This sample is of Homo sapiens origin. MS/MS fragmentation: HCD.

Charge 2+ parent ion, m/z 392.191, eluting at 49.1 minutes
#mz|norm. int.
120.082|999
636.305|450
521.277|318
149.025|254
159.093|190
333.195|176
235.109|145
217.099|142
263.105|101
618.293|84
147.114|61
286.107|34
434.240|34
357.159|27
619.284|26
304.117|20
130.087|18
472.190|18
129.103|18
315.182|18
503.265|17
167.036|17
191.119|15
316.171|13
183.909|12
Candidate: FDSTWK
Assignment confidence: near certain, 99%
Next best: n/a
Modifications: none
Monoisotopic mass: 782.3599 Da
Share of listed intensity explained: 85%
Observed mass: 782.367 Da
Stretches of unproven order: none
Interpreted peaks: immonium F (120.08), y1-H2O (129.10), y1-NH3 (130.09), y1 (147.11), immonium W (159.09), a2 (235.11), b2 (263.11), int DST-H2O (286.11), int DST (304.12), y2-H2O (315.18), y2-NH3 (316.17), y2 (333.20), y3 (434.24), y4-H2O (503.27), y4 (521.28), y5-H2O (618.29), y5-NH3 (619.28), y5 (636.31)